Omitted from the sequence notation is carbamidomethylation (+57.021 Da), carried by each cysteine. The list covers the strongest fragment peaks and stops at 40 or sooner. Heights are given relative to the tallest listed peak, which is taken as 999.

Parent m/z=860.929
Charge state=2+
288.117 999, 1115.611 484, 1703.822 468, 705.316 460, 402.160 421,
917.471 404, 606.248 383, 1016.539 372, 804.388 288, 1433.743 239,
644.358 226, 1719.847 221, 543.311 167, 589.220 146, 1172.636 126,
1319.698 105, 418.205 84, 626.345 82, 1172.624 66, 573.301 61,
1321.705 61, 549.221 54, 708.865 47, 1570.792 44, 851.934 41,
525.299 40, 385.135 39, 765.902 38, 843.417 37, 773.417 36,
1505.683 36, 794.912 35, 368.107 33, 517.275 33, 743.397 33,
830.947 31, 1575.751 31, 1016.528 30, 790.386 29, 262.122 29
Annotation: {"y3": 288.117, "y4": 402.160, "y6": 606.248, "y7": 705.316, "b5": 543.311, "b6": 644.358, "b7": 804.388, "b8": 917.471, "b9": 1016.539, "b10": 1115.611, "b11": 1172.636, "b12": 1319.698, "b13": 1433.743, "b14(2+)": 765.902, "y4-NH3": 385.135, "y6-NH3": 589.220, "b5-H2O": 525.299, "b6-H2O": 626.345, "b13-NH3(2+)": 708.865, "b15-NH3": 1570.792, "internal-VGFN": 418.205}
Potential peptides:
1. KDVSLTCLVVGFNPGD - confident
Modifications: only the fixed ones
Theoretical neutral mass: 1719.8502 Da
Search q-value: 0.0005
Neutral mass: 1719.843 Da

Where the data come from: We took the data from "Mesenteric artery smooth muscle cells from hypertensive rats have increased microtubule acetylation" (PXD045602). Taxon: Rattus norvegicus. Experimental condition: material: mesenteric artery; extract: anti-acetylated tubulin immunoprecipitation, trypsin and Glu-C digest. Digestion protease: trypsin. Mass spectrometer: timsTOF Pro. These are deconvoluted peaks, so an ion of higher charge, the precursor included, can appear at its 1+ m/z.